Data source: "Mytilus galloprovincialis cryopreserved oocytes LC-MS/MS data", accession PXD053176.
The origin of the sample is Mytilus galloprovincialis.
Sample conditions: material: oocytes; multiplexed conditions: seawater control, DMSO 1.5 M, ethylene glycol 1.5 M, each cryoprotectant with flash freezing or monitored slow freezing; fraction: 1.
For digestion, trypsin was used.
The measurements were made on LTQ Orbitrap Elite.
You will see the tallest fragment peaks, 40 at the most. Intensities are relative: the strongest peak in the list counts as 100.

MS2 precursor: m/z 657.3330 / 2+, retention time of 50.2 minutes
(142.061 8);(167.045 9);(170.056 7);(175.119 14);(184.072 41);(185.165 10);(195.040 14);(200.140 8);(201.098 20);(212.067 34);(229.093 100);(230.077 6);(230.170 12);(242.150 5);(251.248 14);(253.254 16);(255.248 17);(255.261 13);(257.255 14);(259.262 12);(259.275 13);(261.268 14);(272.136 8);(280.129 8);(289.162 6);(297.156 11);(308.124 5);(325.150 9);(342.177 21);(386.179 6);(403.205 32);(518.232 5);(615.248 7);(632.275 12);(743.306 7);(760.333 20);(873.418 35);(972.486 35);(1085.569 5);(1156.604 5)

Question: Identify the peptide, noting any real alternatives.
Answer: NNIVIQNDNNR
Est. probability: 99%

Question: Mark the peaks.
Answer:
y1: 175.119
a2: 201.098
b2-17: 212.067
b2: 229.093
internal ND: 230.077
internal IQ: 242.150
y2-17: 272.136
y2: 289.162
y5-17^2: 308.124
b3-17: 325.150
b3: 342.177
y3-17: 386.179
y3: 403.205
y4: 518.232
y5-17: 615.248
y5: 632.275
y6-17: 743.306
y6: 760.333
y7: 873.418
y8: 972.486
y9: 1085.569

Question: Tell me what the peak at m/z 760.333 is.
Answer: m/z 760.333 corresponds to y6, i.e. the last 6 residues (QNDNNR), charge 1+.

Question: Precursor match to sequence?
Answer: m/z calculated: 657.3315. Resulting error: +2.3 ppm.

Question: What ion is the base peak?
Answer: m/z 229.093 corresponds to b2, i.e. the first 2 residues (NN), charge 1+.